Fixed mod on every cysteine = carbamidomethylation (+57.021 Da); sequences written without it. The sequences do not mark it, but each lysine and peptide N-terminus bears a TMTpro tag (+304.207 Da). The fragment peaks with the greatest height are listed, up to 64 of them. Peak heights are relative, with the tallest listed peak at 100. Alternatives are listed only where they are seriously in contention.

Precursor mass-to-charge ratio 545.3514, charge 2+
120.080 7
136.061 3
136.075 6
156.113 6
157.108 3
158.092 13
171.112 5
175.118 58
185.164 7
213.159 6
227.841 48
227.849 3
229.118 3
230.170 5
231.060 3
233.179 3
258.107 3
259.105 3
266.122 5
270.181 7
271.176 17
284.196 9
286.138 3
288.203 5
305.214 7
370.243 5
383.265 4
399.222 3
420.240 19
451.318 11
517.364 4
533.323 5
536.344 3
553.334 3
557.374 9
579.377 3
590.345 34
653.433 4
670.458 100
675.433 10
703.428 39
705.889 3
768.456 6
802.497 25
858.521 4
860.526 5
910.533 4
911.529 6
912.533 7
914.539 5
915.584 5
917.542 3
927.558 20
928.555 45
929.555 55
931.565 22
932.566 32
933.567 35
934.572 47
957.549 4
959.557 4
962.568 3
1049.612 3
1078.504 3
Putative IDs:
  DLGLVLR (0.99)
Modifications: only the fixed ones | Formula: C43[13C]7H89N11[15N]2O13 | Error: +0.4 ppm | Explained intensity: 48% | Cleavages seen: 6 of 6 | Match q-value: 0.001 | From protein: Terminal uridylyltransferase 4 (TUT4, Q5TAX3) | Location: 85-91 | Taxon: Homo sapiens | Precursor neutral mass: 1088.688 Da
Assigned peaks:
| m/z | ion |
|---|---|
| 157.108 | y1-H2O |
| 158.092 | y1-NH3 |
| 171.112 | internal-LG |
| 175.118 | y1 |
| 185.164 | internal-LV-CO |
| 213.159 | internal-LV |
| 270.181 | internal-GLV |
| 271.176 | y2-NH3 |
| 284.196 | internal-LGL |
| 288.203 | y2 |
| 305.214 | tag ion |
| 370.243 | y3-NH3 |
| 383.265 | internal-LGLV |
| 420.240 | b1 |
| 533.323 | b2 |
| 536.344 | precursor-H2O²⁺ |
| 557.374 | y5 |
| 590.345 | b3 |
| 653.433 | y6-NH3 |
| 670.458 | y6 |
| 675.433 | a4 |
| 703.428 | b4 |
| 802.497 | b5 |
| 915.584 | b6 |

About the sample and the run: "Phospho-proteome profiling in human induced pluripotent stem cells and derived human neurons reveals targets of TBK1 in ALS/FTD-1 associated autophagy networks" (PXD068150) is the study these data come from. Sample from Homo sapiens. Cell pellets lysed in guanidine HCl, reduced, alkylated, LysC/trypsin digested, TMTpro 18-plex labelled and pooled; TiO2 phosphopeptide enrichment with flow-through kept; high-pH reversed-phase fractionation; Orbitrap LC-MS/MS with HCD MS2. Recorded for this sample: method: TMTpro 18-plex, Orbitrap HCD MS2. Protein digestion was performed with trypsin. Dissociation method: HCD.